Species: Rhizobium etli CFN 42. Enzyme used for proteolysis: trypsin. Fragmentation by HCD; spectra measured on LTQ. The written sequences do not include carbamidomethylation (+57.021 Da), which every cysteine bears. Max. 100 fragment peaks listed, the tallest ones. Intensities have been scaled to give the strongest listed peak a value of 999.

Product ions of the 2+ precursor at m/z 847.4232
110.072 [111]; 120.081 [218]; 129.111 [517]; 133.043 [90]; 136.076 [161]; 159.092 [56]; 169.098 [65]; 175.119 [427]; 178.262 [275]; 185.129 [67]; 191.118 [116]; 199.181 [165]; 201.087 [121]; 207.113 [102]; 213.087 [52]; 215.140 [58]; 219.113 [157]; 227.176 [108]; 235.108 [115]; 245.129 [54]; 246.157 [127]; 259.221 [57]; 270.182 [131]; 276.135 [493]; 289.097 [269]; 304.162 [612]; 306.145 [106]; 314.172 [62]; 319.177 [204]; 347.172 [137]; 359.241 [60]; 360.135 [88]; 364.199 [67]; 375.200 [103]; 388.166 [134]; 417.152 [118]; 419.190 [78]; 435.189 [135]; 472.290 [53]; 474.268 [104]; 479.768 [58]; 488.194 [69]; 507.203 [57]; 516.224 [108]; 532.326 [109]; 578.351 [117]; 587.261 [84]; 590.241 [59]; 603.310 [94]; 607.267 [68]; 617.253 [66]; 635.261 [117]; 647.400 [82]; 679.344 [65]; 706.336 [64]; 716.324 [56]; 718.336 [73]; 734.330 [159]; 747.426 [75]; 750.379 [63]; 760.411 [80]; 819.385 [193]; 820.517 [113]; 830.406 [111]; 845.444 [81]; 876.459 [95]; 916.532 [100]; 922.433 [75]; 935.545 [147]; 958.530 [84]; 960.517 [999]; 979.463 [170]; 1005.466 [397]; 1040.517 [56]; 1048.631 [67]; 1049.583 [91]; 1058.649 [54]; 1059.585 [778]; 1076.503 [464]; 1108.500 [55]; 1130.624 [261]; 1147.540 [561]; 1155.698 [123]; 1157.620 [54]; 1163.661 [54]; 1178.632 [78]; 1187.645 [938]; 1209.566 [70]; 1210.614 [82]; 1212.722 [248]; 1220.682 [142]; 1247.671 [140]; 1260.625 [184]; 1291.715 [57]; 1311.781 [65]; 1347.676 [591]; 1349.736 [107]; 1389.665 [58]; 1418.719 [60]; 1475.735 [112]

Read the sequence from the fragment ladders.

The precursor, m/z 847.4232 with charge state 2+, has neutral mass 1692.832 Da.

Starting from water plus a proton (19.018), the y series reads from the C-terminus:
y1 175.119: +156.101 = R
y2 304.162: +129.043 = E
y3 419.190: +115.028 = D
y5 679.344: +260.154 = maybe F + L/I; order not shown
y6 750.379: +71.035 = A
y8 960.517: +210.138 = maybe L/I + P; order not shown
y9 1059.585: +99.068 = V
y10 1130.624: +71.039 = A
y11 1187.645: +57.021 = G
y12 1347.676: +160.031 = C(+57.02)
y13 1418.719: +71.043 = A
y14 1475.735: +57.016 = G
Subtract the last y ion from the whole peptide (MH+): 218.10 = maybe A + F; order not shown

The b ladder begins at 1.007 (a proton) and is read from the N-terminus:
b2 219.113: +218.106 = maybe A + F; order not shown
b3 276.135: +57.022 = G
b4 347.172: +71.037 = A
b5 507.203: +160.031 = C(+57.02)
b? 635.261: +128.058 = maybe Q, or A + G; order not shown
b? 734.330: +99.069 = V

Combined: [gap 218.106]GACGAV[gap 210.138]A[gap 260.154]DER. These steps give only the mass of each gap.

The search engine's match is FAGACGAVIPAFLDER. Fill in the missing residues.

218.106 Da is FA, whose residues add up to 218.106.
210.138 Da is IP, whose residues add up to 210.137.
260.154 Da is FL, whose residues add up to 260.152.
Its calculated mass is 1692.829 Da, and the precursor gives 1692.832.

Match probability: 99%
Peak annotations: y8+ at 960.517, y11+ at 1187.645, y9+ at 1059.585, y2+ at 304.162, y12+ at 1347.676, b3+ at 276.135, y1+ at 175.119, int(GAC) at 289.097, y10+ at 1130.624, imm. F at 120.081, a4+ at 319.177, b8+ at 734.330, b2+ at 219.113, b4+ at 347.172, int(CGAV) at 388.166, b7+ at 635.261, a2+ at 191.118, y14+ at 1475.735, y7-NH3+ at 830.406, imm. C(cam) at 133.043, int(AGAC) at 360.135, y3+ at 419.190, a7+ at 607.267, b7-H2O+ at 617.253, int(PA) at 169.098, y5+ at 679.344, a8+ at 706.336, y6+ at 750.379, y13+ at 1418.719, b5+ at 507.203, b8-H2O+ at 716.324